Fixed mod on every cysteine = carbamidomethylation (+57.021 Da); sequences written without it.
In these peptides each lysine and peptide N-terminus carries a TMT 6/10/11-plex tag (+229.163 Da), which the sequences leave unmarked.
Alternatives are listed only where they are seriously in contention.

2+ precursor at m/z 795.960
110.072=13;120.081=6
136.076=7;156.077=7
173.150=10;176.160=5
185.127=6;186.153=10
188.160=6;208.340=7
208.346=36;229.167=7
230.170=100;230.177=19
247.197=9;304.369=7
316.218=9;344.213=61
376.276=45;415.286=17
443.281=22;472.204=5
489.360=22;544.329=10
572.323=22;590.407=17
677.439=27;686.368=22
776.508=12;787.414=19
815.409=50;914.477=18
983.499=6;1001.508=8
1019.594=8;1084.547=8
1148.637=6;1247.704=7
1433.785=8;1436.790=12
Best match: NVENEVSTLK
How sure: 99%
Lower-ranked matches: none in contention
Calculated monoisotopic mass: 1589.9030 Da
Cleavages seen: 9 of 9
Precursor neutral mass: 1589.905 Da
Order taken from the database: none
Interpreted peaks: whole tag (230.170); a1 (316.218); b1 (344.213); y1 (376.276); a2 (415.286); b2 (443.281); int VENE (472.204); y2 (489.360); a3 (544.329); b3 (572.323); y3 (590.407); y4 (677.439); b4 (686.368); y5 (776.508); a5 (787.414); b5 (815.409); b6 (914.477); b7-18 (983.499); b7 (1001.508); y7 (1019.594); b8-18 (1084.547); y8 (1148.637); y9 (1247.704)

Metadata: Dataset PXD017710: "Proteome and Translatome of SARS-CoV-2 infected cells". Organism of origin: Homo sapiens. Conditions of this sample: run type: fraction series; material: cells; fraction: 3. Enzyme used for proteolysis: trypsin. Instrument: Q Exactive HF (fragmentation by HCD).